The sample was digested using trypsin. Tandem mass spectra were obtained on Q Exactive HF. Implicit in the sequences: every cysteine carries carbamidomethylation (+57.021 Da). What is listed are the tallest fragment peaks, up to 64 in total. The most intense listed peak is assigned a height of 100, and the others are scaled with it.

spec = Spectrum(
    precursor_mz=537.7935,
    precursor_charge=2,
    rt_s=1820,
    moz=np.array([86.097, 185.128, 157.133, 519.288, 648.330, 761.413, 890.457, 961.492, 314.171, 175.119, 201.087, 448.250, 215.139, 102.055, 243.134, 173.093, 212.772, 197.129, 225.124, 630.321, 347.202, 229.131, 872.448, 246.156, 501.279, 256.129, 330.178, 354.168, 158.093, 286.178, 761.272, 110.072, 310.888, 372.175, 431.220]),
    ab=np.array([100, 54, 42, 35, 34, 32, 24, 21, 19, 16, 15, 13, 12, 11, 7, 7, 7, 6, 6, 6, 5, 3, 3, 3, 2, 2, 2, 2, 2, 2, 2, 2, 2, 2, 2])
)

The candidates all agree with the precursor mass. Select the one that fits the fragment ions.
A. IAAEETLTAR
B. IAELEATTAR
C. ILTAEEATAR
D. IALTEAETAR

B; IAELEATTAR.

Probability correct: 99%
Explained peaks:
86.097 → immonium L/I
102.055 → immonium E
157.133 → a2
158.093 → y1-NH3
173.093 → int. AT
175.119 → y1
185.128 → b2
201.087 → int. AE
215.139 → int. EL-CO
225.124 → int. EL-H2O
229.131 → y2-NH3
243.134 → int. EL
246.156 → y2
286.178 → a3
314.171 → b3
330.178 → y3-NH3
347.202 → y3
354.168 → int. ELE-H2O
372.175 → int. ELE
431.220 → y4-NH3
448.250 → y4
501.279 → y5-H2O
519.288 → y5
630.321 → y6-H2O
648.330 → y6
761.413 → y7
872.448 → y8-H2O
890.457 → y8
961.492 → y9